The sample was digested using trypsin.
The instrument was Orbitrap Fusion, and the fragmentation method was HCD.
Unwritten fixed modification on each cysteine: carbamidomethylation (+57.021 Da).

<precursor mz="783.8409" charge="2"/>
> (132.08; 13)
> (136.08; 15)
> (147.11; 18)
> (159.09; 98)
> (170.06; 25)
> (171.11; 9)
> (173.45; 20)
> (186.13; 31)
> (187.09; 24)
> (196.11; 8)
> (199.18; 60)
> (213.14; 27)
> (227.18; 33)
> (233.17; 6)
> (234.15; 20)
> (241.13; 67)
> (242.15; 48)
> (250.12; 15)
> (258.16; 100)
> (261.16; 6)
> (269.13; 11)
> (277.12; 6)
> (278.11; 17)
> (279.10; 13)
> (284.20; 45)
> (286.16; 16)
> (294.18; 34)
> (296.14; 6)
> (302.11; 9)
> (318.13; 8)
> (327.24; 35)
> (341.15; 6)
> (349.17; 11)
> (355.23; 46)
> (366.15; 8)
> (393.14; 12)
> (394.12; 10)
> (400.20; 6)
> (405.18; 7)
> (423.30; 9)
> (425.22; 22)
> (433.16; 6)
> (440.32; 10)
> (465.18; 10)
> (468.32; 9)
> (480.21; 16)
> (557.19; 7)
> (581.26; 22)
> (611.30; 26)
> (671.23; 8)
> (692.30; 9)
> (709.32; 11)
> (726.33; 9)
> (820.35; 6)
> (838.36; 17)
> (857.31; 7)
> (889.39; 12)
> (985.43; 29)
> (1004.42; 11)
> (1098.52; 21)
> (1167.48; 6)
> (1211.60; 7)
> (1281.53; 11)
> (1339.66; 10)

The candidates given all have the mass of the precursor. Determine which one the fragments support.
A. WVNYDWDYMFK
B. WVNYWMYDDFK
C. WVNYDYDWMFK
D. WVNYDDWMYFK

WVNYDYDWMFK, option C.

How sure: 99%
Fragment assignments:
y(1) 147.11
y(2) 294.18
y(3) 425.22
y(4) 611.30
y(5) 726.33
y(6) 889.39
y(7) 1004.42
y(8) 1167.48
y(9) 1281.53
b(2) 286.16
b(3) 400.20
a(2) 258.16
internal NYD 393.14
internal DYD 394.12
internal DWM 433.16
internal YDW 465.18
internal YDYD 557.19
immonium Y 136.08
immonium W 159.09
Probably mixed in: ILGAILFEQTMDSK, 2+, precursor 783.42. Ions: b(2) 227.18, y(2) 234.15, b(3) 284.20, y(3) 349.17, b(4) 355.23, b(5) 468.32, y(4) 480.21, y(5) 581.26, y(6) 709.32, y(7) 838.36, y(8) 985.43, y(9) 1098.52, y(10) 1211.60, y(12) 1339.66